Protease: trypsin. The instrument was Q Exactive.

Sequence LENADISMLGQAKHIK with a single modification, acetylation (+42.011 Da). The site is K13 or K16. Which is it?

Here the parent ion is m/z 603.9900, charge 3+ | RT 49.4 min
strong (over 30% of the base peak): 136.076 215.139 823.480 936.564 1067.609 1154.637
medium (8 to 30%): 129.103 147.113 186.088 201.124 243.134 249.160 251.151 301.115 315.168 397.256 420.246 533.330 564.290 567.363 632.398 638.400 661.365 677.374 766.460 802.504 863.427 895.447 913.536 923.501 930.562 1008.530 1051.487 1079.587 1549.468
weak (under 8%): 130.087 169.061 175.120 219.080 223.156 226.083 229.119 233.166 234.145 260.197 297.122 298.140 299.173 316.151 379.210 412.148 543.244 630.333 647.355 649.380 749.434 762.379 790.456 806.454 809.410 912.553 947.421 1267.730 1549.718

So it is K13: LENADISMLGQAK[Acetyl]HIK. y1 at 147.113, y2 at 260.197 and y3 at 397.256 will fit K13 but will not fit K16.

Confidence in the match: 0.90
Peak identities: y1-H2O at 129.103, y1-NH3 at 130.087, y1 at 147.113, int NA at 186.088, int IS at 201.124, a2 at 215.139, int SM at 219.080, int HI-CO at 223.156, int DI at 229.119, b2 at 243.134, int HI at 251.151, y2 at 260.197, int DIS-H2O at 298.140, int LGQ at 299.173, int NAD at 301.115, int DIS at 316.151, int AK[Acetyl]H at 379.210, y3 at 397.256, b5 at 543.244, y4 at 567.363, y5 at 638.400, y6-NH3 at 749.434, y6 at 766.460, y7-NH3 at 806.454, y7 at 823.480, y8 at 936.564, y9 at 1067.609, y10 at 1154.637, y11 at 1267.730